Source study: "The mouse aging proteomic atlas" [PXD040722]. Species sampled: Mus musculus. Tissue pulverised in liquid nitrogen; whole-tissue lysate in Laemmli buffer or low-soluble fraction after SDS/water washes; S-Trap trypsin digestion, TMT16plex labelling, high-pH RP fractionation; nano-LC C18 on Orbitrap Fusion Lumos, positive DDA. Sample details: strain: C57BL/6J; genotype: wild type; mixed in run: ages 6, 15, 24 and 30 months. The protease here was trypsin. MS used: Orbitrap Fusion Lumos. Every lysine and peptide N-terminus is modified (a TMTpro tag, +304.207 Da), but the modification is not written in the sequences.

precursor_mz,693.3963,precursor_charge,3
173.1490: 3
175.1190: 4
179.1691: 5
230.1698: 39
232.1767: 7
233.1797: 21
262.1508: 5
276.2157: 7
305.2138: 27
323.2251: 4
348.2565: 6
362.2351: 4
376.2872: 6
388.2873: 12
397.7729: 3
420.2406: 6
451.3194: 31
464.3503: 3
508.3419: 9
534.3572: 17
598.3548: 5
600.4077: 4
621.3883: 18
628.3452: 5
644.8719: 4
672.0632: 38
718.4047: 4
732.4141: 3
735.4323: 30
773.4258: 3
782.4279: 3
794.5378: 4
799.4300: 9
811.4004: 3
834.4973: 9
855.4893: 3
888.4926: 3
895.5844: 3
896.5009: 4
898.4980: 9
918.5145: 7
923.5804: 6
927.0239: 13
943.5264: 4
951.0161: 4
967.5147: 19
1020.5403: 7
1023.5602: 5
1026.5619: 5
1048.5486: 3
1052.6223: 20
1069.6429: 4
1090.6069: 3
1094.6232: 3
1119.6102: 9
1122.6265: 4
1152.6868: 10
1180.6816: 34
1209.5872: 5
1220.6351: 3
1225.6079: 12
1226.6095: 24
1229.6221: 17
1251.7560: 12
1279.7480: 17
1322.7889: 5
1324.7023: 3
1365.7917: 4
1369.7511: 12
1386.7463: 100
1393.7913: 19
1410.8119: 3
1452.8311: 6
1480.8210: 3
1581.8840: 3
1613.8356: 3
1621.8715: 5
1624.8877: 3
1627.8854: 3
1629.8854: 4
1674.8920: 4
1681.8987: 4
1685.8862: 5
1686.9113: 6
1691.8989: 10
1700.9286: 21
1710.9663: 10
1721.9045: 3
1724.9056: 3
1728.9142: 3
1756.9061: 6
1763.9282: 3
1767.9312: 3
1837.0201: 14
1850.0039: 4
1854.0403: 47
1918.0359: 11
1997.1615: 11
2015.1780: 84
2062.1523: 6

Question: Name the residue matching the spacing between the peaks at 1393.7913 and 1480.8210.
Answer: Here the gap is 87.0297, a match for serine (S) with its residue mass of 87.0320.

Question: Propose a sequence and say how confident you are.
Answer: GKEEQVNSM[Oxidation]K
P(correct): 99%

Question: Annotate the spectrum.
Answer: 305.2138 -> intact tag, 362.2351 -> b1+, 397.7729 -> b2++, 451.3194 -> y1+, 534.3572 -> y2-CH4SO+, 598.3548 -> y2+, 621.3883 -> y3-CH4SO+, 672.0632 -> parent-CH4SO+++, 735.4323 -> y4-CH4SO+, 794.5378 -> b2+, 799.4300 -> y4+, 834.4973 -> y5-CH4SO+, 895.5844 -> a3+, 898.4980 -> y5+, 923.5804 -> b3+, 1026.5619 -> y6+, 1052.6223 -> b4+, 1152.6868 -> a5+, 1180.6816 -> b5+, 1220.6351 -> y8-CH4SO+, 1251.7560 -> a6+, 1279.7480 -> b6+, 1365.7917 -> a7+, 1393.7913 -> b7+, 1452.8311 -> a8+, 1480.8210 -> b8+